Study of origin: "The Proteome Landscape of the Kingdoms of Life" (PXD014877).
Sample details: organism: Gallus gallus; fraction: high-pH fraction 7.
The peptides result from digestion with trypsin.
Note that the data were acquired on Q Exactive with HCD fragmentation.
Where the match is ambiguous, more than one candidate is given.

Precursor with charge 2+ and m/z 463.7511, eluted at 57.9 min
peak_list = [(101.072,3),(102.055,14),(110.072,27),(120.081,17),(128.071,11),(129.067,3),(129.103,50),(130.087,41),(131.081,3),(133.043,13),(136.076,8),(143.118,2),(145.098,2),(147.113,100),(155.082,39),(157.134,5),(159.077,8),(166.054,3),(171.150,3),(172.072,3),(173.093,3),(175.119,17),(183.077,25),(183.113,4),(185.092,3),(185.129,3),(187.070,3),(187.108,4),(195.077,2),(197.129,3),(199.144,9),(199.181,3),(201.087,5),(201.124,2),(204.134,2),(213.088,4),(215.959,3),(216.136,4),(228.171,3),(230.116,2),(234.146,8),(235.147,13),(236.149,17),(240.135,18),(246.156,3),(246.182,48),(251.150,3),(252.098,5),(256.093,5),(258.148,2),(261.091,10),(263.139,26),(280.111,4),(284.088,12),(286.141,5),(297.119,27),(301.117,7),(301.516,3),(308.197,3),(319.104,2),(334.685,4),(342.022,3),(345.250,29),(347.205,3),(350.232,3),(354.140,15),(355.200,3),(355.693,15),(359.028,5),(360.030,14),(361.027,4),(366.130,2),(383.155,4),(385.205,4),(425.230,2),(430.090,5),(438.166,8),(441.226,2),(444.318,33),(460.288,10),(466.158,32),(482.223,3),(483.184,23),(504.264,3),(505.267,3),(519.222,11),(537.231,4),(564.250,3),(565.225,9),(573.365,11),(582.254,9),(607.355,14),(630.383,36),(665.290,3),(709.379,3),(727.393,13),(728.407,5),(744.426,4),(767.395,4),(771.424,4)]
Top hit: [Gln->pyro-Glu]-QANGEVVVK
Chance of being right: 0.99
Precursor mass error: +0.8 ppm | Explained intensity: 58% | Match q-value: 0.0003
Peak labels: y1 147.113, y2 246.182, y3 345.250, y4 444.318, y5 573.365, y6 630.383, y7 744.426, b2 183.077, b3 297.119, b4 354.140, b5 483.184, b6 582.254, y1-H2O 129.103, y1-NH3 130.087, y2-H2O 228.171, y7-NH3 727.393, b5-NH3 466.158, b6-NH3 565.225, a2 155.082, GE-CO internal 159.077, VV-CO internal 171.150, NG internal 172.072, GE internal 187.070, VV internal 199.144, GEV internal 286.141, NGE internal 301.117, imm(Q) 101.072, imm(E) 102.055